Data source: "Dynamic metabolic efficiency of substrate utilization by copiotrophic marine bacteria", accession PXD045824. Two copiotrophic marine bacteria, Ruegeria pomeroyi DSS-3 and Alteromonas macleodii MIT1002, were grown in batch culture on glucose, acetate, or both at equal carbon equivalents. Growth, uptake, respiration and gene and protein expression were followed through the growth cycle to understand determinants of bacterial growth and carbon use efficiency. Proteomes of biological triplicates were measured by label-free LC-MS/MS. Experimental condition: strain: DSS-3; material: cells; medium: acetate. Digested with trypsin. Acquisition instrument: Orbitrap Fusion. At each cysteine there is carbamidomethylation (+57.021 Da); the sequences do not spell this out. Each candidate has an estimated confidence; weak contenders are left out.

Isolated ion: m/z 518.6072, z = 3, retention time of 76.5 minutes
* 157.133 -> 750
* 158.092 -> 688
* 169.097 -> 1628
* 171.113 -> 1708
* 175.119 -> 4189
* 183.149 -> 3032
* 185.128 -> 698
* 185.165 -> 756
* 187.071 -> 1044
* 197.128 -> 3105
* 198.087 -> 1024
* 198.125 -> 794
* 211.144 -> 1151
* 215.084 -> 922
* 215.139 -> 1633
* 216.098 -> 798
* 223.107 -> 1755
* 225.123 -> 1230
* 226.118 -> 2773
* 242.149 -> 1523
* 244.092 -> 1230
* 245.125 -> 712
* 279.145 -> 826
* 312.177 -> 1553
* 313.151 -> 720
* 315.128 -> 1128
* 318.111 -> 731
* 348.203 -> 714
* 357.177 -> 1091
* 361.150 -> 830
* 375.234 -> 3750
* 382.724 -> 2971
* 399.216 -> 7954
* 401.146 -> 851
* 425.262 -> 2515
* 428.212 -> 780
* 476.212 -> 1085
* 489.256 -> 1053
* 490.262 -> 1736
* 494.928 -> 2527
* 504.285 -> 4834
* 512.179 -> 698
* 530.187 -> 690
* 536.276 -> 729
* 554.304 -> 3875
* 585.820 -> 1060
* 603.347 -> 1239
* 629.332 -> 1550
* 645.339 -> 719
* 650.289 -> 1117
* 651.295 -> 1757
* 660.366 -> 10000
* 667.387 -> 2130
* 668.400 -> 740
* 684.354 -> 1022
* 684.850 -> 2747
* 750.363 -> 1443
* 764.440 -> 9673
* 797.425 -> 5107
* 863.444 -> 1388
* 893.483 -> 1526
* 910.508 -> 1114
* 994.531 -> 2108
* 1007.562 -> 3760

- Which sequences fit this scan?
  APQSYPIHGIDISR
Reliability: confident, 99%

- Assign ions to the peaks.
  158.092 y1-NH3+ | 169.097 b2+ | 171.113 internal-GI | 175.119 y1+ | 183.149 internal-PI-CO | 198.087 internal-QS-H2O | 198.125 internal-PQ-CO | 211.144 internal-PI | 216.098 internal-QS | 226.118 internal-PQ | 245.125 y2-NH3+ | 279.145 b3-H2O+ | 313.151 internal-PQS | 348.203 internal-PIH | 375.234 y3+ | 399.216 y7++ | 476.212 internal-PQSY | 490.262 y4+ | 494.928 y13+++ | 504.285 y9++ | 585.820 y10++ | 603.347 y5+ | 629.332 y11++ | 660.366 y6+ | 684.354 y12-H2O++ | 684.850 y12-NH3++ | 797.425 y7+ | 893.483 y8-NH3+ | 910.508 y8+ | 1007.562 y9+